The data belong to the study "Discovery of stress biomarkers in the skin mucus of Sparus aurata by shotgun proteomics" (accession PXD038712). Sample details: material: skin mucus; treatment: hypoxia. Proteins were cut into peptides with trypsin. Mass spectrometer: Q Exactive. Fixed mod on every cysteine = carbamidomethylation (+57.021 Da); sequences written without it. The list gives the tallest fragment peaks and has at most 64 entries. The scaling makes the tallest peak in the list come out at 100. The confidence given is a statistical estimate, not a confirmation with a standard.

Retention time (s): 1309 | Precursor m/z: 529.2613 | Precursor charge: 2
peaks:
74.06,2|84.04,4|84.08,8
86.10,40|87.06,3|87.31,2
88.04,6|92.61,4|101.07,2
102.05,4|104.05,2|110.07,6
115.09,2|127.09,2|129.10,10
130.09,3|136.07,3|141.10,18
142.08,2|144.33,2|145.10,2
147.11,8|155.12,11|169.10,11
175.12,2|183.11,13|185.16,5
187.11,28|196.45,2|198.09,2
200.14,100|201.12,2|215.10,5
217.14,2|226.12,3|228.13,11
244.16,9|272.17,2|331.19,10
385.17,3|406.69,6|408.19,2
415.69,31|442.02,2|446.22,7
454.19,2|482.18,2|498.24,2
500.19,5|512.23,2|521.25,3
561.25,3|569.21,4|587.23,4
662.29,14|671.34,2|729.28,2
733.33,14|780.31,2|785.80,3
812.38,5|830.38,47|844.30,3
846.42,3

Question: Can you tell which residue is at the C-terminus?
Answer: Lysine [K].

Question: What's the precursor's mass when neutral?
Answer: Subtract 1.00728 from the m/z and multiply the result by 2: 1056.508 Da.

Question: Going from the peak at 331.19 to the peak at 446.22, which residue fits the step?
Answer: With a residue mass of 115.03, aspartate (D) matches the gap of 115.03.

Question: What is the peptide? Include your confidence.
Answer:
- NIPATDDSPK - 99%

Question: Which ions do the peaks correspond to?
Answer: 200.14 a(2), 830.38 y(8), 86.10 L/I immonium, 415.69 y(8)++, 141.10 PA-CO internal, 662.29 y(6), 733.33 y(7), 169.10 PA internal, 228.13 b(2), 129.10 y(1)-H2O, 331.19 y(3), 244.16 y(2), 147.11 y(1), 84.08 K-NH3 immonium, 446.22 y(4), 406.69 y(8)-H2O++, 88.04 D immonium, 812.38 y(8)-H2O, 500.19 PATDD internal, 587.23 PATDDS internal, 385.17 PATD internal, 561.25 y(5), 87.06 a(1), 130.09 y(1)-NH3, 74.06 T immonium

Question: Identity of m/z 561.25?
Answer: The peak at m/z 561.25 is the ion y(5), which here means the last 5 residues (DDSPK), charge 1+.

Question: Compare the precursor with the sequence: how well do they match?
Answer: We calculate m/z 529.2617, so the error is -0.7 ppm.

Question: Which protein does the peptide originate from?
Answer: Alanine--tRNA ligase (AARS, A0A671VHR4), residues 485 to 494.

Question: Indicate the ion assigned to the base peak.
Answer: m/z 200.14 represents a(2), namely the first 2 residues (NI), charge 1+, minus CO.